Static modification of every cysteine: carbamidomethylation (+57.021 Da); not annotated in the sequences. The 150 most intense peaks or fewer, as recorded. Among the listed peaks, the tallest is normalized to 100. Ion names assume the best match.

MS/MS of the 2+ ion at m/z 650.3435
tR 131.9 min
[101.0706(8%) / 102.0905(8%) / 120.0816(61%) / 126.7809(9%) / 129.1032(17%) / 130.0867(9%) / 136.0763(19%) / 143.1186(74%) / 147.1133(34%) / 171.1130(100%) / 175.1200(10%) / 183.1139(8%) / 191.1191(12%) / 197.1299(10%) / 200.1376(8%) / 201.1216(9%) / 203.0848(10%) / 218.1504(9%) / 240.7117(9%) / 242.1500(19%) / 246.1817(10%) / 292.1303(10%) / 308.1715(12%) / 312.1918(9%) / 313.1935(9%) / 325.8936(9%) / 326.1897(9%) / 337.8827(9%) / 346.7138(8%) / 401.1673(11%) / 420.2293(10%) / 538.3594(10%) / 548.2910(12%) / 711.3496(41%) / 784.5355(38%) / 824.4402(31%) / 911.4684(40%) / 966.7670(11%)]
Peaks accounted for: y1 +K = 147.1133; y2 +A = 218.1504; y4 +AM = 420.2293; y5 +Q = 548.2910; y6 +Y = 711.3496; y7 +L = 824.4402; y8 +S = 911.4684; b2 +GL = 171.1130; b3 +A = 242.1500; y1-H2O = 129.1032; y1-NH3 = 130.0867; y2-NH3 = 201.1216; a2 = 143.1186; internal AM = 203.0848; internal YQ = 292.1303; Q immonium = 101.0706; F immonium = 120.0816; Y immonium = 136.0763
Best candidate: GLAFSLYQAMAK
P(correct): 0.99
Lower-ranked matches: none found
Chemical formula: C60H94N14O16S; Matched intensity: 70%; Backbone bonds with an ion: 9 of 11; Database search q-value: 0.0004; Taxon: Homo sapiens; Observed mass: 1298.672 Da; Order not shown by the fragments: G1-L2, A9-M10

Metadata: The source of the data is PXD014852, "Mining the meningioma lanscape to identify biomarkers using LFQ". Source organism: Homo sapiens. Sample details: material: brain tumor tissue; clinical group: meningioma. Proteins were subjected to digestion with trypsin. Fragment spectra were generated by HCD and measured on Q Exactive.